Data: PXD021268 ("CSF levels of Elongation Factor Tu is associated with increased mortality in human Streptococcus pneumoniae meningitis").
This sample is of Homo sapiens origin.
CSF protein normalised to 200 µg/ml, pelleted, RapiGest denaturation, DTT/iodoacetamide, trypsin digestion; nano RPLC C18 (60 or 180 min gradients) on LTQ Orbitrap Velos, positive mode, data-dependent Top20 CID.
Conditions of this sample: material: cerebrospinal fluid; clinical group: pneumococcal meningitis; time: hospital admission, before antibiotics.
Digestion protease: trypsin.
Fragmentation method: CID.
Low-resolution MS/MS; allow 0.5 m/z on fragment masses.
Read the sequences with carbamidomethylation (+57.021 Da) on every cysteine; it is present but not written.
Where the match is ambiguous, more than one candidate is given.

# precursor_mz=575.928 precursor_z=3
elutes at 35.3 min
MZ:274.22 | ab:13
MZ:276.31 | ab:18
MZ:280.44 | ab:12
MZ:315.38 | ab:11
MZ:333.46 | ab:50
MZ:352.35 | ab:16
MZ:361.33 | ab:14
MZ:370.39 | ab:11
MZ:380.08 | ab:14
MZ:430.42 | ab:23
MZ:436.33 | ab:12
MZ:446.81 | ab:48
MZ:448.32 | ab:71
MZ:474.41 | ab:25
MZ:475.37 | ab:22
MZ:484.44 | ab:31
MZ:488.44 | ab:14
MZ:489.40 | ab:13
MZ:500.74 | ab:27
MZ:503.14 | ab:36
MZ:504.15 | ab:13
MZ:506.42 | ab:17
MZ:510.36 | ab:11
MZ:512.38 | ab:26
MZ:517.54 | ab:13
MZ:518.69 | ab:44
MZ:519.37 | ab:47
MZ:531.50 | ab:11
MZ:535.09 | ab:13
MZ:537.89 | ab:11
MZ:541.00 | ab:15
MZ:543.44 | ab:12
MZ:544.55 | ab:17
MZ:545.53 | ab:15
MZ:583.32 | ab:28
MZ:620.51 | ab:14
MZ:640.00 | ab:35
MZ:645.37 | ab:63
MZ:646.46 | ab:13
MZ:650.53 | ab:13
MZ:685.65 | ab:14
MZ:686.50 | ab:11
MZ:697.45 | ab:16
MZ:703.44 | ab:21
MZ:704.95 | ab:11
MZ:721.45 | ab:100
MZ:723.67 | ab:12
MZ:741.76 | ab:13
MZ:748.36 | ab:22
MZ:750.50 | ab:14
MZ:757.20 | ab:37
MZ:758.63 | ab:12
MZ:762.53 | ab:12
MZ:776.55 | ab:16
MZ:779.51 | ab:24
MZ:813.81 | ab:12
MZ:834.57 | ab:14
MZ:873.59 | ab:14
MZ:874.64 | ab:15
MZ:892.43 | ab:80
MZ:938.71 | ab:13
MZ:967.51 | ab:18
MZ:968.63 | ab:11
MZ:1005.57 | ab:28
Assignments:
mz,ion
276.31,y2
333.46,y3
446.81,b7^2
448.32,y4
474.41,y8^2
503.14,b8^2
543.44,y5-H2O
583.32,b9^2
620.51,y10^2
640.00,b10^2
697.45,b11^2
703.44,y6-H2O
721.45,y6
776.55,b13^2
779.51,b6
834.57,y7
892.43,b7
1005.57,b8
Top candidate: NEKDYELLCLDGTR
How sure: very high, 99%
Theoretical neutral mass: 1724.8039 Da
Bond coverage: 9 of 13
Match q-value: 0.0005
Protein: Serotransferrin (TF, P02787)
Protein positions: 574-587
Residues the ladder does not order: N1-D4, Y5-E6